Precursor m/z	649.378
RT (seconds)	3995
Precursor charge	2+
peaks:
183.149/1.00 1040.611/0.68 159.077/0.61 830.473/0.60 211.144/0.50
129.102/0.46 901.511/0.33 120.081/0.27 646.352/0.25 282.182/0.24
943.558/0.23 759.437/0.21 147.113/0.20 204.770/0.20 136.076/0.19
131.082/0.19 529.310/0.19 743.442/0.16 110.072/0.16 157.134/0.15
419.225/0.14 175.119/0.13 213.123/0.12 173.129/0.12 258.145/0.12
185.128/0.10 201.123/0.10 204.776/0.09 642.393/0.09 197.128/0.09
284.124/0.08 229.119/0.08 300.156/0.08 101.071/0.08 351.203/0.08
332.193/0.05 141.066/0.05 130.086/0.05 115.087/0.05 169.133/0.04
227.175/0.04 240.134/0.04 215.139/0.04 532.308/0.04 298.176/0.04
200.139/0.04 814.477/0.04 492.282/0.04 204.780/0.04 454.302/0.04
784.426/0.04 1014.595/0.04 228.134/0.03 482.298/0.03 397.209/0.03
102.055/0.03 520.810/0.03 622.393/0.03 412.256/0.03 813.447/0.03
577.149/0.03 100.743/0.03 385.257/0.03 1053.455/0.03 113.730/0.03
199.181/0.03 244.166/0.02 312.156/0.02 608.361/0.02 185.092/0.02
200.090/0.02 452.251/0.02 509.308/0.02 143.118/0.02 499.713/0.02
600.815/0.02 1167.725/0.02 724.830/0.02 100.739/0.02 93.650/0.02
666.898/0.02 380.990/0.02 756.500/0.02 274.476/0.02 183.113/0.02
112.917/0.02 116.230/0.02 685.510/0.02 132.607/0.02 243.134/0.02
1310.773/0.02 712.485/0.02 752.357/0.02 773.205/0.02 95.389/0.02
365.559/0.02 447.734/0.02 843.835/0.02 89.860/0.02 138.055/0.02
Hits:
#1 SAVPLAINLSGQK (confidence 0.99)
Elemental formula: C57H100N16O18
Share of listed intensity explained: 43%
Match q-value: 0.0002
Order not shown by the fragments: S1-A2, G11-Q12
Fragment matches: y1 147.11, y3 332.19, y4 419.23, y5 532.31, y6 646.35, y7 759.44, y8 830.47, y9 943.56, y10 1040.61, y10^2 520.81, b2 159.08, b3 258.15, y1-H2O 129.10, y1-NH3 130.09, y8-NH3 813.45, b2-H2O 141.07, b3-H2O 240.13, a2 131.08, int PLA 282.18, int LAIN 412.26, int PLAIN 509.31, int PLAINL 622.39, imm. Q 101.07
Likely also present: ADPLSATIGSPIR, charge 2, m/z 649.36; its peaks: y1 175.12, b3 284.12, y3 385.26, b4 397.21, y5 529.31, y6 642.39, y7 743.44, y8 814.48, y9 901.51, y10 1014.60

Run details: The proteins were cleaved with trypsin. The mass spectrometer was Q Exactive.